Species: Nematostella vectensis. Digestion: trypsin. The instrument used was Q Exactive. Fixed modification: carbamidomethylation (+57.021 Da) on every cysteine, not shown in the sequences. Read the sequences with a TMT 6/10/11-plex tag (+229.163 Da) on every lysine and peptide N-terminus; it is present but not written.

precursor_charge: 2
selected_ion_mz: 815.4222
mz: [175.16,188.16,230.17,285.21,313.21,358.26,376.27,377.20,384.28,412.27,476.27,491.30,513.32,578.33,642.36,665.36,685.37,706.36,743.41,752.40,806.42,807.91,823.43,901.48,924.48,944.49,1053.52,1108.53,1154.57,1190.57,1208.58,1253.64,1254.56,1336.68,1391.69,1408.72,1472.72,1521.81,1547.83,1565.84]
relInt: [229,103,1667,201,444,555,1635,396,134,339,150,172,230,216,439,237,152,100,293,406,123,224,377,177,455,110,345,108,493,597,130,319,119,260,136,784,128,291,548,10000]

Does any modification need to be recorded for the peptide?
Yes, this peptide carries oxidation on M1.

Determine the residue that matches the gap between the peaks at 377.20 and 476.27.
A residue mass of 99.07, that of valine (V), matches the observed gap of 99.07.

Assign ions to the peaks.
mz,ion
230.17,cleaved tag
358.26,y1-H2O
376.27,y1
377.20,b1
412.27,b2-CH4SO
476.27,b2
491.30,y2
513.32,b3-CH4SO
578.33,y3
642.36,b4-CH4SO
665.36,y4
706.36,b4
743.41,b5-CH4SO
752.40,y5
806.42,prec-H2O++
823.43,y6
901.48,b7-CH4SO
924.48,y7
1053.52,y8
1154.57,y9
1190.57,b10-CH4SO
1253.64,y10
1254.56,b10

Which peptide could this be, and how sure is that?
M(+15.99)VTETASSSDK (firm)